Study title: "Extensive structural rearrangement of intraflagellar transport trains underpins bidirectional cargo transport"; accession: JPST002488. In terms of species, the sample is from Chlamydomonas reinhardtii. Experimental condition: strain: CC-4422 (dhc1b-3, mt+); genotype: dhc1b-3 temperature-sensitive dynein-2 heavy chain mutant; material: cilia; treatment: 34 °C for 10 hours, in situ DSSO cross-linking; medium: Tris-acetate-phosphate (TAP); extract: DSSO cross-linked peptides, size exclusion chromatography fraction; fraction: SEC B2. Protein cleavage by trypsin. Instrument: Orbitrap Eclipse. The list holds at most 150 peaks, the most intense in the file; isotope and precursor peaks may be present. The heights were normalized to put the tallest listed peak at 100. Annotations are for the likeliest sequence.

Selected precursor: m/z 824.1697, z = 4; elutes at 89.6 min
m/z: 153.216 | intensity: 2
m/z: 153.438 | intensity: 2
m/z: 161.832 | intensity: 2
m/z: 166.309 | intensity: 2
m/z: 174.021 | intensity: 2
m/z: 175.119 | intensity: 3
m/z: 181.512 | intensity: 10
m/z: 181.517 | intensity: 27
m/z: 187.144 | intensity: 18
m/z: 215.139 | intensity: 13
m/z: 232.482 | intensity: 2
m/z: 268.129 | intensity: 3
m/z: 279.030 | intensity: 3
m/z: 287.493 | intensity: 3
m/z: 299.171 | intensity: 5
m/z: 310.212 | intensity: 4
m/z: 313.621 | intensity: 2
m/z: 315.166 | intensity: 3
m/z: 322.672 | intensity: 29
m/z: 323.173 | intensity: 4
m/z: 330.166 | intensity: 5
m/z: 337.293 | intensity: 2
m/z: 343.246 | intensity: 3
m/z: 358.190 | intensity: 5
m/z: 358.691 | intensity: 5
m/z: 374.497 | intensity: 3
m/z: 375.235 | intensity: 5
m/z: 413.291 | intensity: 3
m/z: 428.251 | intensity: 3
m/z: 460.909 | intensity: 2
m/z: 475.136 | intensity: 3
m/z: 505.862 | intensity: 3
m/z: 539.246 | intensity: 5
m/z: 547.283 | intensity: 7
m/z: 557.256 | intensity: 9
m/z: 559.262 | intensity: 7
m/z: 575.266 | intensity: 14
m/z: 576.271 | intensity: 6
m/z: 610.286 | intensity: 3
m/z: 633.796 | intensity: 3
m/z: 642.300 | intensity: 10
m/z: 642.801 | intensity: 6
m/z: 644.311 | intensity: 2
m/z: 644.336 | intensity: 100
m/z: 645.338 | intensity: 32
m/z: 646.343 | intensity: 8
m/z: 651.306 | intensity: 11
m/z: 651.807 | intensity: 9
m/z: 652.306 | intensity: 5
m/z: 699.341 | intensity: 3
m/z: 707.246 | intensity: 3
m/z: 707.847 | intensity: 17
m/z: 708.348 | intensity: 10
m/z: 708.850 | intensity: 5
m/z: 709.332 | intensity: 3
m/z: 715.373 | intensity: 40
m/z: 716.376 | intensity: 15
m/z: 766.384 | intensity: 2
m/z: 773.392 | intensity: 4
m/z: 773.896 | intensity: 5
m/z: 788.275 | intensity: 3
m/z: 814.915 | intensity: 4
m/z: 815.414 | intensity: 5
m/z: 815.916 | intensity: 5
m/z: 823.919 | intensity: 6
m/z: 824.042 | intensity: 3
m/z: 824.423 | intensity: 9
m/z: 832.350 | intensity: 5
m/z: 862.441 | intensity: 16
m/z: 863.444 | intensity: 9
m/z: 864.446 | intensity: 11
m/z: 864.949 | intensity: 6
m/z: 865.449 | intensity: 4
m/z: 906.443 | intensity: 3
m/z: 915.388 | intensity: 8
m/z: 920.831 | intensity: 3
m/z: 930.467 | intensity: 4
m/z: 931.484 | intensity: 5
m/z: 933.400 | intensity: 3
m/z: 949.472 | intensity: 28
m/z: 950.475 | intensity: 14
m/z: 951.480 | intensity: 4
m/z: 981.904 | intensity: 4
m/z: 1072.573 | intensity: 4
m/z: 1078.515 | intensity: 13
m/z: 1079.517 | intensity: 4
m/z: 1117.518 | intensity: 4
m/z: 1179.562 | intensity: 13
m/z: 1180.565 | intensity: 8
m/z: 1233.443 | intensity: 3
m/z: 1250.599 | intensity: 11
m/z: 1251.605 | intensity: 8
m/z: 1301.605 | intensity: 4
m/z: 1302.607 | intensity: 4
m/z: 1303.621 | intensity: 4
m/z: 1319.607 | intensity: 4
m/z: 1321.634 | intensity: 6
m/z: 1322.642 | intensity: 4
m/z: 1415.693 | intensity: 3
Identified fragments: 175.119 y1+ | 375.235 y3+ | 547.283 y5+ | 644.336 y6+ | 322.672 y6++ | 715.373 y7+ | 358.190 y7++ | 862.441 y8+ | 949.472 y9+ | 1078.515 y10+ | 1179.562 y11+ | 1250.599 y12+ | 1321.634 y13+ | 931.484 y18++ | 215.139 b2+ | 330.166 b3+ | 575.266 b6+ | 832.350 b8+ | 933.400 b9+ | 1117.518 b11+ | 1319.607 b13+ | 1303.621 y13-H2O+ | 815.414 y16-H2O++ | 557.256 b6-H2O+ | 915.388 b9-H2O+ | 1301.605 b13-H2O+ | 187.144 a2+ | 299.171 internal NLA | 315.166 internal TVN | 428.251 internal LTVN | 644.311 internal PC[+57.0215]TLAT | 323.173 y6++ iso1 | 576.271 b6+ iso1 | 645.338 y6+ iso1 | 646.343 y6+ iso2 | 716.376 y7+ iso1 | 815.916 y16-H2O++ iso1 | 863.444 y8+ iso1 | 950.475 y9+ iso1 | 951.480 y9+ iso2 | 1079.517 y10+ iso1 | 1180.565 y11+ iso1 | 1251.605 y12+ iso1 | 1302.607 b13-H2O+ iso1 | 1322.642 y13+ iso1
Match: TLDSGTPC[+57.0215]TLATTLLTVNLAATESFAPGDTVR
P(correct): 99%
PTMs: carbamidomethylation on C8; Theoretical neutral mass: 3292.6497 Da; Precursor mass error: +0.0 ppm; Share of listed intensity explained: 66%; Backbone bonds with an ion: 19 of 31; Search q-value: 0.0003; Measured neutral mass: 3292.650 Da